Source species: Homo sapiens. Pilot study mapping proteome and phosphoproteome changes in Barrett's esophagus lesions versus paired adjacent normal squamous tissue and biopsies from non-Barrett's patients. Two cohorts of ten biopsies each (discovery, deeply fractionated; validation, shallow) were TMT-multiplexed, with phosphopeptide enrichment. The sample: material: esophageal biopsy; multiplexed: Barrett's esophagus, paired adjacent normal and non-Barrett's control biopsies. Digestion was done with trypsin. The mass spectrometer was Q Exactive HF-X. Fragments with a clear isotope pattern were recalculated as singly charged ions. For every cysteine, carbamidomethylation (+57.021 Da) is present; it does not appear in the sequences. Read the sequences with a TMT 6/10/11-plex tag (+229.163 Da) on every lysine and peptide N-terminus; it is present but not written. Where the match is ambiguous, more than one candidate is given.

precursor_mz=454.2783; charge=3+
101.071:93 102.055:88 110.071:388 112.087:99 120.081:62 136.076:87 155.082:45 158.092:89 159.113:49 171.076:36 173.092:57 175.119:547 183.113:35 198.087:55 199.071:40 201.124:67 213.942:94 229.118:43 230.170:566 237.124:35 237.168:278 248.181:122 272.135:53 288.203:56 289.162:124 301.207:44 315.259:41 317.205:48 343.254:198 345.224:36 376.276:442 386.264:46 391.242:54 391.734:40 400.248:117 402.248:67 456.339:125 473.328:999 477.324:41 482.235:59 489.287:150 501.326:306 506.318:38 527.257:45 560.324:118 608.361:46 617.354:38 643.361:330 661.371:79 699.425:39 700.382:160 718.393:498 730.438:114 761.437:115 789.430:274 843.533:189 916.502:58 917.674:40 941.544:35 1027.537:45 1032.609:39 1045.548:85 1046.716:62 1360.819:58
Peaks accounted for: y_1 +K at 376.276; y_2 +P at 473.328; y_2^2 at 237.168; b_1 +A at 301.207; b_3 +TS at 489.287; b_4 +A at 560.324; b_5 +T at 661.371; b_6 +G at 718.393; b_7 +A at 789.430; b_5-H2O at 643.361; b_6-H2O at 700.382; a_7 at 761.437; precursor at 1360.819; internal-AT-H2O at 155.082; internal-AT at 173.092; cleaved tag at 230.170
Rank 1: ATSATGAVPK, probability 99%
Modifications: only the fixed ones
Molecular formula: C54[13C]8H107N13[15N]2O18
Precursor mass error: +0.2 ppm
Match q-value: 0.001
Protein match: Armadillo repeat-containing X-linked protein 2 (ARMCX2, Q7L311)
Protein's organism: Homo sapiens
Measured neutral mass: 1359.813 Da